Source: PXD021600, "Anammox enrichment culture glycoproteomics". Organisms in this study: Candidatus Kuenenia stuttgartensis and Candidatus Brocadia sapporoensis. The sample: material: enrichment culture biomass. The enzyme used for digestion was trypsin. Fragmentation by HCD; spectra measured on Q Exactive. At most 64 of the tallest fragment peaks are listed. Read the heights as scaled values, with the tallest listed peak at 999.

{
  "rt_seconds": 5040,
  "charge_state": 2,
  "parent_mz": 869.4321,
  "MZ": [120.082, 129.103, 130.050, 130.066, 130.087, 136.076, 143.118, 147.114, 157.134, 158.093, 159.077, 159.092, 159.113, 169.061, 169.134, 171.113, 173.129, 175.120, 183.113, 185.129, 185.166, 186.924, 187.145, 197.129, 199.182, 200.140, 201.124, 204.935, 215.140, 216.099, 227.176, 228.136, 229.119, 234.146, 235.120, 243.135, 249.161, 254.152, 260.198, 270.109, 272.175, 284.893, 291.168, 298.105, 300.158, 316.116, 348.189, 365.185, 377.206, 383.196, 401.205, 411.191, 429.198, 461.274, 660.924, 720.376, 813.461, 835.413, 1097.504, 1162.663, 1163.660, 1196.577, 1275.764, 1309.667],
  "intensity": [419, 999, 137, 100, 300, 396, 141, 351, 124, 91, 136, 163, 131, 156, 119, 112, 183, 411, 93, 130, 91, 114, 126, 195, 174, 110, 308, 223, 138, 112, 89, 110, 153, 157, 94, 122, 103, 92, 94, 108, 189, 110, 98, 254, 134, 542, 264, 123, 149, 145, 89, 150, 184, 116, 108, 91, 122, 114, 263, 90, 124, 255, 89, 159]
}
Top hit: EGEIIVFDDETLTEK
Estimated confidence: 99%
Mods: none | Chemical formula: C76H120N16O30 | Precursor mass error: +8.1 ppm | Cleavages seen: 8 of 14 | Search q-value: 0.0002 | Protein's organism: Kuenenia stuttgartiensis | Measured neutral mass: 1736.850 Da
Fragment assignments:
120.082,Imm-F
129.103,y1-H2O+
130.087,y1-NH3+
147.114,y1+
159.077,a2+
169.061,b2-H2O+
298.105,b3-H2O+
300.158,GEI internal
316.116,b3+
377.206,y3+
401.205,a4+
411.191,b4-H2O+
429.198,b4+
720.376,y6+
835.413,y7+
1097.504,y9+
1196.577,y10+
1309.667,y11+